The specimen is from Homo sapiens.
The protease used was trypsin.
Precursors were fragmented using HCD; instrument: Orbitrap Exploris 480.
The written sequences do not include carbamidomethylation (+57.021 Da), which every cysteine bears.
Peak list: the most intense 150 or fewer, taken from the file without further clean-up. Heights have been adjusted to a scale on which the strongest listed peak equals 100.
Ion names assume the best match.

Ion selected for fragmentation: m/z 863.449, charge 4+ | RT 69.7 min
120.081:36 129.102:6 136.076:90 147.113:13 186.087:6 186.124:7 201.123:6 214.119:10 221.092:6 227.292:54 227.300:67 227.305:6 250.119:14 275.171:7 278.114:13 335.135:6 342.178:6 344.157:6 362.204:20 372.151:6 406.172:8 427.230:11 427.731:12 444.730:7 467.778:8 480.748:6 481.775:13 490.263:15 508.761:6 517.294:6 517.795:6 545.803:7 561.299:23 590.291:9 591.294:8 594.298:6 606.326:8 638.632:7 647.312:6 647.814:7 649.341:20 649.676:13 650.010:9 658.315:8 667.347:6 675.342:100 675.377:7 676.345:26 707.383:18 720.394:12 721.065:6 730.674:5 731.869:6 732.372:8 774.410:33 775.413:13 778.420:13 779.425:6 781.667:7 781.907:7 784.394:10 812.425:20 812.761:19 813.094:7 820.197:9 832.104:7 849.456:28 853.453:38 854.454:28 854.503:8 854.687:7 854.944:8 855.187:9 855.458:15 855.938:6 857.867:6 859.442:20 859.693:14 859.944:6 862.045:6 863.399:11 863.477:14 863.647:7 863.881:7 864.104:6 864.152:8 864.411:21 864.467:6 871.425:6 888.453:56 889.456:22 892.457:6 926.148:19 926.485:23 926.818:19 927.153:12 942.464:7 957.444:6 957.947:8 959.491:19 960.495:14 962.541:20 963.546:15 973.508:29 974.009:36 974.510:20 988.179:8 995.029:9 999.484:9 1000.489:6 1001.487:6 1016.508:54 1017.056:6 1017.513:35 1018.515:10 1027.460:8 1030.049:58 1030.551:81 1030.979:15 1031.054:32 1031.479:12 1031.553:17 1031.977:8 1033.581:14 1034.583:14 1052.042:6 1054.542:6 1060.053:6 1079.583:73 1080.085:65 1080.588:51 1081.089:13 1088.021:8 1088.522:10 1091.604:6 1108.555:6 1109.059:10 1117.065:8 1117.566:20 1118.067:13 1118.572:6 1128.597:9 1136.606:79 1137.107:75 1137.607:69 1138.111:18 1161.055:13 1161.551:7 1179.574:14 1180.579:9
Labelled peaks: 147.11 (y1+ +K), 275.17 (y2+ +Q), 362.20 (y3+ +S), 490.26 (y4+ +Q), 561.30 (y5+ +A), 675.34 (y6+ +N), 774.41 (y7+ +V), 888.45 (y8+ +N), 444.73 (y8++), 959.49 (y9+ +A), 1016.51 (y10+ +G), 508.76 (y10++), 1179.57 (y11+ +Y), 590.29 (y11++), 647.31 (y12++ +N), 995.03 (y18++), 1117.07 (y20++ +DE), 344.16 (b4+), 594.30 (b6+ +LH), 707.38 (b7+ +I), 778.42 (b8+ +A), 849.46 (b9+ +A), 962.54 (b10+ +L), 481.78 (b10++), 1033.58 (b11+ +A), 517.29 (b11++), 545.80 (b12++ +G), 667.35 (b14++ +QD), 731.87 (b15++ +E), 606.33 (b18+++ +VVR), 973.51 (b19++ +E), 649.34 (b19+++), 1030.05 (b20++ +L), 1079.58 (b21++ +V), 1136.61 (b22++ +N), 812.43 (b23+++ +Y), 926.15 (b27+++), 129.10 (y1-H2O+), 658.32 (y6-NH3+), 871.43 (y8-NH3+), 942.46 (y9-NH3+), 999.48 (y10-NH3+), 1108.56 (y20-NH3++), 186.09 (internal GQ), 186.12 (internal VN-CO), 214.12 (internal VN), 221.09 (internal YG), 250.12 (internal NY-CO), 278.11 (internal NY), 335.14 (internal NYG), 342.18 (internal GANV), 372.15 (internal AGQD), 406.17 (internal NYGA), 136.08 (Imm-Y), 517.80 (b11++ M+1), 647.81 (y12++ M+1), 649.68 (b19+++ M+1), 650.01 (b19+++ M+2), 676.35 (y6+ M+1), 732.37 (b15++ M+1), 775.41 (y7+ M+1), 779.43 (b8+ M+1), 812.76 (b23+++ M+1), 813.09 (b23+++ M+2), 889.46 (y8+ M+1), 926.49 (b27+++ M+1), 926.82 (b27+++ M+2), 927.15 (b27+++ M+3), 960.50 (y9+ M+1), 963.55 (b10+ M+1), 974.01 (b19++ M+1), 974.51 (b19++ M+2), 1000.49 (y10-NH3+ M+1), 1001.49 (y10-NH3+ M+2), 1017.51 (y10+ M+1), 1018.52 (y10+ M+2), 1030.55 (b20++ M+1), 1031.05 (b20++ M+2), 1031.55 (b20++ M+3), 1034.58 (b11+ M+1), 1080.09 (b21++ M+1), 1080.59 (b21++ M+2), 1081.09 (b21++ M+3), 1109.06 (y20-NH3++ M+1), 1117.57 (y20++ M+1), 1118.07 (y20++ M+2), 1118.57 (y20++ M+3), 1137.11 (b22++ M+1), 1137.61 (b22++ M+2), 1138.11 (b22++ M+3), 1180.58 (y11+ M+1)
Sequence: GNTALHIAALAGQDEVVRELVNYGANVNAQSQK
Estimated confidence: 0.99
Molecular formula: C147H240N46O50 | Share of listed intensity explained: 73% | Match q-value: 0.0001 | Organism: Homo sapiens | Measured neutral mass: 3449.767 Da | Stretches of unproven order: G1-A4, L5-H6, V16-R18